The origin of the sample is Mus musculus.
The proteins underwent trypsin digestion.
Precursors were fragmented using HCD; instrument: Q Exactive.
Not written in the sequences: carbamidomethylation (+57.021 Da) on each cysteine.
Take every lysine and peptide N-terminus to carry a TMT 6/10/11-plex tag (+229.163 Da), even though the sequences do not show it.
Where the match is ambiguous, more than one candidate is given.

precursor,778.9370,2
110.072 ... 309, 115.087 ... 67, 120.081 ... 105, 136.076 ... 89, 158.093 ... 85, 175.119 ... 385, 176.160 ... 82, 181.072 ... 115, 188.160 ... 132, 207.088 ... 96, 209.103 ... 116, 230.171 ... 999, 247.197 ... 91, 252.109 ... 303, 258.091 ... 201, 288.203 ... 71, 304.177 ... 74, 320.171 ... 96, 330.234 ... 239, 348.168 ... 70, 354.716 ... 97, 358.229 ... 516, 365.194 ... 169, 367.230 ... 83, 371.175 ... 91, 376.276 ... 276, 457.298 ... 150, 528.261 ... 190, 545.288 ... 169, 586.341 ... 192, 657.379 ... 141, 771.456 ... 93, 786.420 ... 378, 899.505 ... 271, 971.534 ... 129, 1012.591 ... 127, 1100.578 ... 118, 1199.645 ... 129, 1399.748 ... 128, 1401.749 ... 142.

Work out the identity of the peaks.
* 175.119 = y1+
* 288.203 = y2+
* 545.288 = y4+
* 771.456 = y6+
* 971.534 = y8+
* 1100.578 = y9+
* 1199.645 = y10+
* 358.229 = b1+
* 457.298 = b2+
* 586.341 = b3+
* 657.379 = b4+
* 786.420 = b5+
* 899.505 = b6+
* 1012.591 = b7+
* 158.093 = y1-NH3+
* 528.261 = y4-NH3+
* 330.234 = a1+
* 258.091 = internal-PC
* 371.175 = internal-LPC
* 230.171 = intact tag

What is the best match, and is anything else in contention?
QVEAELLPCLR (prob. 0.99)

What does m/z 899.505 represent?
m/z 899.505 is labelled b6+, which refers to the first 6 residues (QVEAEL), charge 1+.

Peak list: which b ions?
b1, b2, b3, b4, b5, b6 and b7.

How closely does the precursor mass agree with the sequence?
The calculated m/z comes out at 778.9370, for an error of 0.0 ppm.